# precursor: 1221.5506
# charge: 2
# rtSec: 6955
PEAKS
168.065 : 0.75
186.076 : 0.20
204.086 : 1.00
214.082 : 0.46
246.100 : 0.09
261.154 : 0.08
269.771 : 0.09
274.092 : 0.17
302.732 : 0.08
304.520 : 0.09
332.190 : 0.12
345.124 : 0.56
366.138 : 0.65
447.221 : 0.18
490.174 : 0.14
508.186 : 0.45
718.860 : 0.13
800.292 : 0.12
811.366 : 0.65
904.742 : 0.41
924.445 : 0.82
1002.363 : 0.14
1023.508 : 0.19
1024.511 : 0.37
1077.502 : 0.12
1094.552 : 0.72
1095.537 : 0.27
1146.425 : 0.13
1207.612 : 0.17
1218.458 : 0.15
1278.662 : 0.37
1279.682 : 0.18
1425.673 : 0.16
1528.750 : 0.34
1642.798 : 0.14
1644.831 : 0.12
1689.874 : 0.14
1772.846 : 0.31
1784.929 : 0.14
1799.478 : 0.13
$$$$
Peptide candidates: {"[+42.0106]-GNMYYENSYALAVLSNYDANK": "99%"}
Calculated monoisotopic mass: 2441.0845 Da | Matched intensity: 51% | Backbone bonds with an ion: 14 of 20 | From protein: Epidermal growth factor receptor (EGFR, P00533) | Protein positions: 109-129 | Neutral mass: 2441.087 Da | Stretches of unproven order: G1-N2, Y5-E6, S8-Y9, S15-Y17, N20-K21
Marked peaks: 214.08 [b2] | 261.15 [y2] | 332.19 [y3] | 345.12 [b3] | 447.22 [y4] | 490.17 [b4-H2O] | 508.19 [b4] | 800.29 [b6] | 811.37 [y7] | 924.45 [y8] | 1023.51 [y9] | 1077.50 [y10-NH3] | 1094.55 [y10] | 1146.43 [b9-H2O] | 1207.61 [y11] | 1218.46 [b10-NH3] | 1278.66 [y12] | 1528.75 [y14] | 1642.80 [y15]

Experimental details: The sample material stems from Homo sapiens. The sample: material: cells; extract: EGFR immunoprecipitate; method: AP-MS, Q Exactive. The enzyme used for digestion was trypsin. Fragmentation type: HCD.